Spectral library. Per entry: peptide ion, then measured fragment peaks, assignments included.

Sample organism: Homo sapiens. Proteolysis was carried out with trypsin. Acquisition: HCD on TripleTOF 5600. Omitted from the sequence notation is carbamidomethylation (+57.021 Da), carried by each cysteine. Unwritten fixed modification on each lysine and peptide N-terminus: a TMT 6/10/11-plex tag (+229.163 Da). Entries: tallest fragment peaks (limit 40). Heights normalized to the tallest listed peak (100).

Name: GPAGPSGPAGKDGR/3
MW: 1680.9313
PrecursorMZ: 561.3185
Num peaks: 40
175.119 16 y1+
178.325 10
178.345 12
188.160 10
230.171 61 whole tag
232.141 100 y2+
248.181 19
259.197 11 a1+
287.193 27 b1+
427.289 12 a3+
455.285 25 b3+
472.238 27
481.243 15
512.307 64 b4+
515.756 15
552.257 9
552.748 31
585.833 13 y10++
614.343 11 y11++
668.397 13 b11++
696.393 15 b6+
698.389 25 y13++
725.912 37 b12++
726.901 21
753.417 29 b7+
753.907 12
762.420 36
762.918 63
763.420 72
912.518 9 y7-NH3+
921.496 12 b9+
929.545 9 y7+
986.567 11 y8+
996.546 10
1099.538 15
1227.677 14 y11+
1293.688 10
1294.688 13
1367.705 16
1369.712 11
Match confidence: 0.99

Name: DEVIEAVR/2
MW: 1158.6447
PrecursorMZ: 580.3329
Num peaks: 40
110.071 54
120.081 10
158.092 11 y1-NH3+
175.119 46 y1+
178.343 10
188.160 11
229.650 17
230.171 100 whole tag
248.181 34
254.125 11
272.136 30
294.172 38
301.208 11
335.691 13
336.194 13
349.689 18
358.230 12
376.277 50
436.190 30
436.720 10
437.222 13
458.295 10
473.330 10
474.245 14 b2+
483.180 9
489.363 26
491.284 19
528.186 15
534.329 11
535.331 13
562.322 19
563.325 24
570.316 10 y5-NH3+
573.313 25 b3+
636.434 11
686.404 21 b4+
698.373 19
815.451 32 b5+
1001.569 11
1002.559 18
Match confidence: 0.99